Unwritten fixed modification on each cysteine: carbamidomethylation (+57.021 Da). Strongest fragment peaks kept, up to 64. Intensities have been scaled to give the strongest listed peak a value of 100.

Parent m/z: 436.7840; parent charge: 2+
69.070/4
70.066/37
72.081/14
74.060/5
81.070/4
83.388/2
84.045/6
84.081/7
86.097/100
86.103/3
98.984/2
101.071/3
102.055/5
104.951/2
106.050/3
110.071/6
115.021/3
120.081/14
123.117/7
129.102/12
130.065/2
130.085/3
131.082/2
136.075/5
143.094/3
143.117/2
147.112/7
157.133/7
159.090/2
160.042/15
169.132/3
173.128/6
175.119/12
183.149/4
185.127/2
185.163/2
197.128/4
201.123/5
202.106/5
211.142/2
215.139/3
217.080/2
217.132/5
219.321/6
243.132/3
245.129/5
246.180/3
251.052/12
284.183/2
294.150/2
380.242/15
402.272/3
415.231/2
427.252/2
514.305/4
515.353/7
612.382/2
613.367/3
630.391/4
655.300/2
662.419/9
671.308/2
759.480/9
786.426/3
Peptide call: IPFIGVVK
Confidence: almost certain
Intensity explained: 59%
Organism: Homo sapiens
Observed mass: 871.553 Da
Peptide ends: one end was not made by the enzyme
Residues the ladder does not order: G5-V6
Explained peaks: {"86.097": "imm. L/I", "70.066": "imm. P", "380.242": "y7++", "72.081": "imm. V", "120.081": "imm. F", "129.102": "y1-H2O+", "759.480": "y7+", "662.419": "y6+", "147.112": "y1+", "84.081": "imm. K-NH3", "515.353": "y5+", "217.132": "PF-CO internal", "245.129": "PF internal", "183.149": "a2+", "402.272": "y4+", "130.085": "y1-NH3+", "613.367": "PFIGVV internal", "246.180": "y2+", "211.142": "b2+", "415.231": "PFIG internal"}

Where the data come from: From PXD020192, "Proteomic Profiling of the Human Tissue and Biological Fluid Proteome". Sample from Homo sapiens. Conditions of this sample: material: frontal cortex; clinical group: normal. Proteins were cut into peptides with trypsin. The peptide ions were fragmented by HCD; the mass spectrometer was Q Exactive HF.